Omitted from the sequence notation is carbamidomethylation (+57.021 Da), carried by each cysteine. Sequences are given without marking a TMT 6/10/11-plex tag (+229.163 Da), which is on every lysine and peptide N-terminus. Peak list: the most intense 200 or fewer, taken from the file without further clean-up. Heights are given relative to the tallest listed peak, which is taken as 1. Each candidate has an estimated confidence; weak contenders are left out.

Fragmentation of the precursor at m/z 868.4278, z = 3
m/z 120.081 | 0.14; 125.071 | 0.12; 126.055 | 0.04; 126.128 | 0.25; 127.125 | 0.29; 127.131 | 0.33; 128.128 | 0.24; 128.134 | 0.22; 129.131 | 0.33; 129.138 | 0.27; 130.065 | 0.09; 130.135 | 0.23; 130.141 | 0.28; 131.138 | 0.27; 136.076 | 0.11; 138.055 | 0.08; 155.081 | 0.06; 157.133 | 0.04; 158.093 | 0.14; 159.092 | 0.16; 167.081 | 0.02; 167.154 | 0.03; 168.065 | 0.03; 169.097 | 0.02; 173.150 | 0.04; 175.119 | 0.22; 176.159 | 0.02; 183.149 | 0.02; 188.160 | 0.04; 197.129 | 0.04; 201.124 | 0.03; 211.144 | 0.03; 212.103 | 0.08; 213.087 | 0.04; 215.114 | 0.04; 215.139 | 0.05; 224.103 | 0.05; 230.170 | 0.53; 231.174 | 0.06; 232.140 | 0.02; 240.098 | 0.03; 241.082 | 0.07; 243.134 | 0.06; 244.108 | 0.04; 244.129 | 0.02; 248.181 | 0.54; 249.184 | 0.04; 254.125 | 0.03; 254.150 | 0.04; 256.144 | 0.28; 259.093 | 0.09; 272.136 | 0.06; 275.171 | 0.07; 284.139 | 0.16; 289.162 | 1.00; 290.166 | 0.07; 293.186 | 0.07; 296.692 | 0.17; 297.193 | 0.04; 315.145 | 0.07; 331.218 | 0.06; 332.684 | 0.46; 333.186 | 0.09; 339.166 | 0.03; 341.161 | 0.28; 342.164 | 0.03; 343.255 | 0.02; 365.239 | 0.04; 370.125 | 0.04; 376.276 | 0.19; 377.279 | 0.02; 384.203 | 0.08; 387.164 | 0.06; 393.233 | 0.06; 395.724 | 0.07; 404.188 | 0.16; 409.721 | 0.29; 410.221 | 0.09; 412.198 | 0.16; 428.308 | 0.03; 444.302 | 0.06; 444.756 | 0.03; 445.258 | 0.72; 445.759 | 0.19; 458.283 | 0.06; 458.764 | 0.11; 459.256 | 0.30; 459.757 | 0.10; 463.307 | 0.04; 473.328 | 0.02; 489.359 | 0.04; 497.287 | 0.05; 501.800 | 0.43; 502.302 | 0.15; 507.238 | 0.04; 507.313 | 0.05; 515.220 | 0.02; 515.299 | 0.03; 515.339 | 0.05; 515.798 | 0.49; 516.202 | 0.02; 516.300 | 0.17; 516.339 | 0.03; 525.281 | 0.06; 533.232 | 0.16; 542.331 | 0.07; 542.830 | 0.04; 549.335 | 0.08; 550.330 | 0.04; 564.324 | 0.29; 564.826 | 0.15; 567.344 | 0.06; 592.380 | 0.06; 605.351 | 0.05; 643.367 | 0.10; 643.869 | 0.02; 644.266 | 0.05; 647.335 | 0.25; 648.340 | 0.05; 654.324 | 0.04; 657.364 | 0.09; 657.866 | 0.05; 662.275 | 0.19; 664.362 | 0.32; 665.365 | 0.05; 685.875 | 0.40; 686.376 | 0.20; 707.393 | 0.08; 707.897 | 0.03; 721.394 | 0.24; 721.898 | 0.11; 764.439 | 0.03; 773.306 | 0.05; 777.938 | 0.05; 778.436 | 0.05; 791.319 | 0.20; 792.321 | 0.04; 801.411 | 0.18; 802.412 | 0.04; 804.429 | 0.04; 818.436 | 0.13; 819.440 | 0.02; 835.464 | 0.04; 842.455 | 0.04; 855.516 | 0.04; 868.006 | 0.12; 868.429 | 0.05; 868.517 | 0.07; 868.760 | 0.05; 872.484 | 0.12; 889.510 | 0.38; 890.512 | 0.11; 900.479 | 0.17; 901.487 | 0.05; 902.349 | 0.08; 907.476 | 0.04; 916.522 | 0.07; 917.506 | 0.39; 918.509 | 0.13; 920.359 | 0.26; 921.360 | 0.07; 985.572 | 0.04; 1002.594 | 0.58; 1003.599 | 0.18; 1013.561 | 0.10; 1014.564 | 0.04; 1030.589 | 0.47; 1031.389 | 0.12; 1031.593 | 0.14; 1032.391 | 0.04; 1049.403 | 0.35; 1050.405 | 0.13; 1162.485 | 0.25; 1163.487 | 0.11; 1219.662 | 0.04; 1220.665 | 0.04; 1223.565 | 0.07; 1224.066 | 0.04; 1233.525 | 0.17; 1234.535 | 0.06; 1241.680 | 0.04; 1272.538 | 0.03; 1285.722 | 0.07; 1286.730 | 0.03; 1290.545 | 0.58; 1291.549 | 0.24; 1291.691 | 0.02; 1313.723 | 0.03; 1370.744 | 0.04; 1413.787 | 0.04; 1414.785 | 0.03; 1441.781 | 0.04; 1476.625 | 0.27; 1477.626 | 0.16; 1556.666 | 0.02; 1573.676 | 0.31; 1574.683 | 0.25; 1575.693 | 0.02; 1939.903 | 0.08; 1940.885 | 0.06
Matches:
* YRDPGVLPWGALEEEEEDGGR: 0.99
Formula: C111[13C]4H172N29[15N]O39
Theoretical neutral mass: 2602.2502 Da
Bond coverage: 19 of 20
Precursor neutral mass: 2602.262 Da
Order not fixed by the main ion series: P4-G5
Fragment annotation: 126.128 (reporter), 127.125 (reporter), 127.131 (reporter), 128.128 (reporter), 128.134 (reporter), 129.131 (reporter), 129.138 (reporter), 130.135 (reporter), 130.141 (reporter), 131.138 (reporter), 136.076 (imm(Y)), 155.081 (PG internal), 158.093 (y1-NH3), 159.092 (imm(W)), 175.119 (y1), 183.149 (LP-CO internal), 211.144 (LP internal), 213.087 (DP internal), 215.114 (y2-NH3), 215.139 (LE-CO internal), 230.170 (whole tag), 231.174 (whole tag iso1), 232.140 (y2), 241.082 (EE-H2O internal), 243.134 (LE internal), 244.108 (WG internal), 254.150 (PGV internal), 256.144 (PW-CO internal), 259.093 (EE internal), 272.136 (y3-NH3), 275.171 (b2(2+)), 284.139 (PW internal), 289.162 (y3), 290.166 (y3 iso1), 315.145 (WGA internal), 332.684 (b3(2+)), 333.186 (b3(2+) iso1), 341.161 (PWG internal), 342.164 (PWG internal iso1), 365.239 (a1), 387.164 (y4-NH3), 393.233 (b1), 404.188 (y4), 409.721 (b5(2+)), 410.221 (b5(2+) iso1), 412.198 (PWGA internal), 459.256 (b6(2+)), 459.757 (b6(2+) iso1), 515.220 (y5-H2O), 515.798 (b7(2+)), 516.202 (y5-NH3), 516.300 (b7(2+) iso1), 525.281 (PWGAL internal), 533.232 (y5), 549.335 (b2), 564.324 (b8(2+)), 564.826 (b8(2+) iso1), 644.266 (y6-H2O), 647.335 (b3-NH3), 648.340 (b3-NH3 iso1), 654.324 (PWGALE internal), 657.364 (b9(2+)), 657.866 (b9(2+) iso1), 662.275 (y6), 664.362 (b3), 665.365 (b3 iso1), 685.875 (b10(2+)), 686.376 (b10(2+) iso1), 721.394 (b11(2+)), 721.898 (b11(2+) iso1), 773.306 (y7-H2O), 777.938 (b12(2+)), 778.436 (b12(2+) iso1), 791.319 (y7), 792.321 (y7 iso1), 801.411 (b5-NH3), 802.412 (b5-NH3 iso1), 818.436 (b5), 819.440 (b5 iso1), 842.455 (b13(2+)), 868.429 (precursor(3+)), 868.760 (precursor(3+) iso1), 889.510 (a6), 890.512 (a6 iso1), 900.479 (b6-NH3), 901.487 (b6-NH3 iso1), 902.349 (y8-H2O), 917.506 (b6), 918.509 (b6 iso1), 920.359 (y8), 921.360 (y8 iso1), 1002.594 (a7), 1003.599 (a7 iso1), 1013.561 (b7-NH3), 1014.564 (b7-NH3 iso1), 1030.589 (b7), 1031.389 (y9-H2O), 1031.593 (b7 iso1), 1032.391 (y9-H2O iso1), 1049.403 (y9), 1050.405 (y9 iso1), 1162.485 (y10), 1163.487 (y10 iso1), 1233.525 (y11), 1234.535 (y11 iso1), 1272.538 (y12-H2O), 1285.722 (a9), 1286.730 (a9 iso1), 1290.545 (y12), 1291.549 (y12 iso1), 1313.723 (b9), 1370.744 (b10), 1413.787 (a11), 1414.785 (a11 iso1), 1441.781 (b11), 1476.625 (y13), 1477.626 (y13 iso1), 1573.676 (y14), 1574.683 (y14 iso1), 1575.693 (y14 iso2), 1939.903 (y18)

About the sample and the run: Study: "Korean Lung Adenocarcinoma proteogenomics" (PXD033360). The sample analysed here came from Homo sapiens. Conditions of this sample: material: lung tissue; clinical group: never-smoker lung adenocarcinoma without EGFR or ALK alteration; extract: tryptic peptides, high-pH reversed-phase fraction, global proteome; fraction: 1. Digestion was done with trypsin. Measured on Q Exactive (HCD).